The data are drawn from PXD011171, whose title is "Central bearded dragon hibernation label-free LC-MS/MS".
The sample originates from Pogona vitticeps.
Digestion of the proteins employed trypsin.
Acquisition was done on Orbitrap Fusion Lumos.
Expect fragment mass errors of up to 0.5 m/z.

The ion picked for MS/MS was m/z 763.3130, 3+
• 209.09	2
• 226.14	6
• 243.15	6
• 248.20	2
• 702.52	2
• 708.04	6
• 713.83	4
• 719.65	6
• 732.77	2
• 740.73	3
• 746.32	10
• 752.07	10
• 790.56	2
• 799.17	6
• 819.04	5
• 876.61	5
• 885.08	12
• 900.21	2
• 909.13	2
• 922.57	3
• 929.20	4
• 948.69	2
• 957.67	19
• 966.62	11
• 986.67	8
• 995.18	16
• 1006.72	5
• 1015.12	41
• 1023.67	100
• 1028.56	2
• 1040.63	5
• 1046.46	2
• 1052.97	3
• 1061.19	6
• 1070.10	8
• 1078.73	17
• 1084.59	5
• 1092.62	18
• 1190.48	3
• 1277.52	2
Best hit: NQGGYGDRYSGSSYRDNYDN
Assignment confidence: 0.99
Modified residues: none
Calculated monoisotopic mass: 2286.9162 Da
Mass error: +0.4 ppm
Cleavages seen: 9 of 19
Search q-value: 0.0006
Species: Pogona vitticeps
Order taken from the database: N1-Q2, G6-D7, R8-Y9, G11-S12, S13-Y18, D19-N20
Fragment annotation: b(2)-17 226.14, b(2) 243.15, y(2) 248.20, y(13)(2+) 799.17, y(15)(2+) 885.08, y(16)-18(2+) 957.67, y(16)(2+) 966.62, y(17)(2+) 995.18, y(18)(2+) 1023.67, y(8) 1046.46, b(19)(2+) or y(19)-18(2+) 1078.73, y(10) 1190.48, y(11) 1277.52